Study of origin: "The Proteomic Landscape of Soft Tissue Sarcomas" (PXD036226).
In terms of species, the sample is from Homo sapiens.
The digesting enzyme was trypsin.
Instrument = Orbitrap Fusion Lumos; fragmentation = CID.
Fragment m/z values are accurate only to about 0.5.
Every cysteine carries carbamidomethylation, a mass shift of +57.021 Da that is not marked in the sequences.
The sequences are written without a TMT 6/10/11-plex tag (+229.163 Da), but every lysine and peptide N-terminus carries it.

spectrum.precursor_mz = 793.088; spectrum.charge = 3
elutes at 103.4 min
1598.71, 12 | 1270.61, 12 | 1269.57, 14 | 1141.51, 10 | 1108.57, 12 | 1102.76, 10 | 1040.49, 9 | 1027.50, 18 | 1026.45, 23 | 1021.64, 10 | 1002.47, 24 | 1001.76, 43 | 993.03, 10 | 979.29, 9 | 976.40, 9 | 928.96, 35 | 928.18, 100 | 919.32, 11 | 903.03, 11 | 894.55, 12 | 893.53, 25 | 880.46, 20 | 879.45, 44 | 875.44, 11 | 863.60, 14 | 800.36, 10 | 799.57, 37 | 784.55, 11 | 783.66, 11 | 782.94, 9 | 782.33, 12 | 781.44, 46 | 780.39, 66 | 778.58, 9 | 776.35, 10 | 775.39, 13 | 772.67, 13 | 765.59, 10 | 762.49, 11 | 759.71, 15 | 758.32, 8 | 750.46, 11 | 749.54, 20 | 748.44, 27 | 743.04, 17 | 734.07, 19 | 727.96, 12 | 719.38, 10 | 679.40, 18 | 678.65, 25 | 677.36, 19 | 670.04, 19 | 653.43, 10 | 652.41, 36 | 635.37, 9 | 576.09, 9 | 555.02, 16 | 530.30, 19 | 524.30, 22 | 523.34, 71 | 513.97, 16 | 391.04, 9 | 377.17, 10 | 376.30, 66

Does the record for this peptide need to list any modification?
Modifications to report: none.

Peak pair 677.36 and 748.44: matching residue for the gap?
The step is 71.08; alanine (A) has residue mass 71.04 and matches it.

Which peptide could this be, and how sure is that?
SNVFAMFDQSQIQEFK
Reliability: firm

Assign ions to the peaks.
{"376.30": "y1", "377.17": "y1 M+1", "523.34": "y2", "524.30": "y2 M+1", "530.30": "b3", "555.02": "y7^2", "635.37": "b9^2 or y3-NH3", "652.41": "y3", "653.43": "y3 M+1", "670.04": "b10-H2O^2", "677.36": "b4", "734.07": "b11-H2O^2", "743.04": "b11^2", "748.44": "b5", "780.39": "y4", "799.57": "b12^2", "863.60": "b13^2", "879.45": "b6", "880.46": "b6 M+1", "893.53": "y5", "894.55": "y5 M+1", "928.18": "b14^2", "1001.76": "b15^2", "1021.64": "y6", "1026.45": "b7", "1027.50": "b7 M+1", "1108.57": "y7", "1141.51": "b8", "1269.57": "b9", "1270.61": "b9 M+1"}

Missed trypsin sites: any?
It has none.